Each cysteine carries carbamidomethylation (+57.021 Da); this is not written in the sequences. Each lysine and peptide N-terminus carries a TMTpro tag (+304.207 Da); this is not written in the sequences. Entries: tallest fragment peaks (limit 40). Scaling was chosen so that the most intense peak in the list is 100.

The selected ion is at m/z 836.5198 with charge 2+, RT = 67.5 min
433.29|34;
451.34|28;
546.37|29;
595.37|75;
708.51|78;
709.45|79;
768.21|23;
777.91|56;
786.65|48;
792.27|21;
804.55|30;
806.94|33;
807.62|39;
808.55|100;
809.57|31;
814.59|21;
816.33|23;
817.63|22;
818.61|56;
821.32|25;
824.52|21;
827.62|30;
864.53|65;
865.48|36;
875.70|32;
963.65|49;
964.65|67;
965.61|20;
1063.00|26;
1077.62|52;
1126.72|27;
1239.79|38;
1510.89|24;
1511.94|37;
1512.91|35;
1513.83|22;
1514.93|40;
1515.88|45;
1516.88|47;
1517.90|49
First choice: QLYVGVLGSK (almost certain)
Precursor mass error: +2.0 ppm
Share of listed intensity explained: 52%
Bonds covered: 8 of 9
Precursor neutral mass: 1671.025 Da
Termini: one end was not made by the enzyme
Fragment ions: y1 (451.34); y3 (595.37); y4 (708.51); y5 (807.62); y6 (864.53); y7 (963.65); y8 (1126.72); y9 (1239.79); b1 (433.29); b2 (546.37); b3 (709.45); b4 (808.55); b6 (964.65); b7 (1077.62); prec-H2O^2+ (827.62); b4 M+1 (809.57); b6 M+1 (965.61)

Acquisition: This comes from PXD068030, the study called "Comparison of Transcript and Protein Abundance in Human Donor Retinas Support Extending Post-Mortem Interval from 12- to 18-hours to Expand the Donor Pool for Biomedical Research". organism=Homo sapiens. Sample conditions: material: retina (macular punch inferior to fovea); mixed in multiplex: post-mortem interval 12 h and 18 h, 7 donors; fraction: high pH fraction 34% acetonitrile. The digesting enzyme was trypsin. Instrument = Orbitrap Eclipse; fragmentation = CID. Fragments were measured at unit resolution, so match them within 0.5 m/z.